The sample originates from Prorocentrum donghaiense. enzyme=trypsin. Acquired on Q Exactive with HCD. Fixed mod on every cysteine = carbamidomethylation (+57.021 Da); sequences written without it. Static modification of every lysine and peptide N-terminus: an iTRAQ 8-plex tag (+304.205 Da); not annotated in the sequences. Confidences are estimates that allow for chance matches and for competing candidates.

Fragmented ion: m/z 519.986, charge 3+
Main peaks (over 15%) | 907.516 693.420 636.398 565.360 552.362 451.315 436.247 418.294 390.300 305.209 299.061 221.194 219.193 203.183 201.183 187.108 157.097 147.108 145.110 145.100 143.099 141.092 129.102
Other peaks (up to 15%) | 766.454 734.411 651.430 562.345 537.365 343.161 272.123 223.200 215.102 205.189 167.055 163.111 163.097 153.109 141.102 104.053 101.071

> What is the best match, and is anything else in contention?
IFAGVDVTK (confidence 99%)

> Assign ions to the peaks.
b1+ (418.294) | y1+ (451.315) | y2+ (552.362) | b4+ (693.420) | b2+ (565.360) | b6+ (907.516) | whole tag (305.209) | int VD-CO (187.108) | int GV-CO (129.102) | b3+ (636.398) | int GV (157.097) | a1+ (390.300) | y4+ (766.454) | y3+ (651.430) | int GVD (272.123) | int AGVD (343.161) | a2+ (537.365) | int VD (215.102)

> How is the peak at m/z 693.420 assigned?
m/z 693.420 is due to b4+, that is, the first 4 residues (IFAG), charge 1+.

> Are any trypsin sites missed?
No.

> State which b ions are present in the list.
b1, b2, b3, b4 and b6.

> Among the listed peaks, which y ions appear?
y1, y2, y3 and y4.